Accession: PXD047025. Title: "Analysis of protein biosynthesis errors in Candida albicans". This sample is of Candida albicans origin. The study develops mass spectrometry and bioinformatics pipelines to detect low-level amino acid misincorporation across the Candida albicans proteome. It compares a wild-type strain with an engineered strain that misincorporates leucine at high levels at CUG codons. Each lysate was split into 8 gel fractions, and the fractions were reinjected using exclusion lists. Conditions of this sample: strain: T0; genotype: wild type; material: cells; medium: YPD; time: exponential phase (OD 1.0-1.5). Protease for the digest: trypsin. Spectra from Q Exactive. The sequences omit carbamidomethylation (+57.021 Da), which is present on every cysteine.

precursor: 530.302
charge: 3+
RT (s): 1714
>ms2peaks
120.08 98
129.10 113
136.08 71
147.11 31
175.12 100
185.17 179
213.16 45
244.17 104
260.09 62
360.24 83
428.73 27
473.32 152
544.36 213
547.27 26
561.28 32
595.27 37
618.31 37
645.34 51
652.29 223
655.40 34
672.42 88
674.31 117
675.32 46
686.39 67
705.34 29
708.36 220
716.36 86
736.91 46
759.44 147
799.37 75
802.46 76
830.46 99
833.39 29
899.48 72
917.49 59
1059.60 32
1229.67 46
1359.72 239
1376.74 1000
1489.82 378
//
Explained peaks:
y1 +R	175.12
y3 +GK	360.24
y4 +L	473.32
y5 +A	544.36
y6 +Q	672.42
y12	1376.74
y13 +I	1489.82
b2 +VI	213.16
b7	830.46
b8 +S	917.49
b11 +QAL	1229.67
y12-NH3	1359.72
y13-NH3^2	736.91
b8-H2O	899.48
a2	185.17
internal-FRDQ	547.27
immonium F	120.08
Possible sequences:
1. VIFRDQASQALGKR (0.99)
Modified residues: none; Elemental formula: C69H117N23O20; Matched intensity: 63%; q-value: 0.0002; Species: Candida albicans